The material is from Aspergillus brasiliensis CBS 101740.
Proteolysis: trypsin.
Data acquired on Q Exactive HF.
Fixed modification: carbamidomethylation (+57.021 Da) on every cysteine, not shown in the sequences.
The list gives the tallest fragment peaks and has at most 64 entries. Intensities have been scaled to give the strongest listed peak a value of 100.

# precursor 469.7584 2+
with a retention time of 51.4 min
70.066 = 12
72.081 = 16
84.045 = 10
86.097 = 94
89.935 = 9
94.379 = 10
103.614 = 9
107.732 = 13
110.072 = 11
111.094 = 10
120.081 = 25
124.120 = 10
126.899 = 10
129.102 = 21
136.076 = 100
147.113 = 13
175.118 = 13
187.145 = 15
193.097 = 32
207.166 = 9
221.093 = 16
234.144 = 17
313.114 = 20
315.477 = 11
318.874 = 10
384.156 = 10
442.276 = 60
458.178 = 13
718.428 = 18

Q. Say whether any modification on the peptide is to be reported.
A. No, none to report.

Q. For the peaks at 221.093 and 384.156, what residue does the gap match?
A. The gap equals 163.063 and corresponds to tyrosine (Y), which has a residue mass of 163.063.

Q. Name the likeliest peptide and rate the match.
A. GYYIPGLR
Confidence: 90%

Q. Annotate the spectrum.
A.
  175.118 y1 +R
  442.276 y4 +PGL
  718.428 y6 +YI
  221.093 b2 +GY
  384.156 b3 +Y
  193.097 a2
  70.066 imm. P
  86.097 imm. L/I
  136.076 imm. Y

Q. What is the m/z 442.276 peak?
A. mz=442.276; ion=y4; description=the last 4 residues (PGLR), charge 1+

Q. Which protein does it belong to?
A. Pyruvate dehydrogenase E1 component subunit alpha (ASPBRDRAFT_112818, A0A1L9V1N2), residues 255 to 262.

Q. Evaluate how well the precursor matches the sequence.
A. The error is +0.1 ppm relative to the theoretical m/z of 469.7584.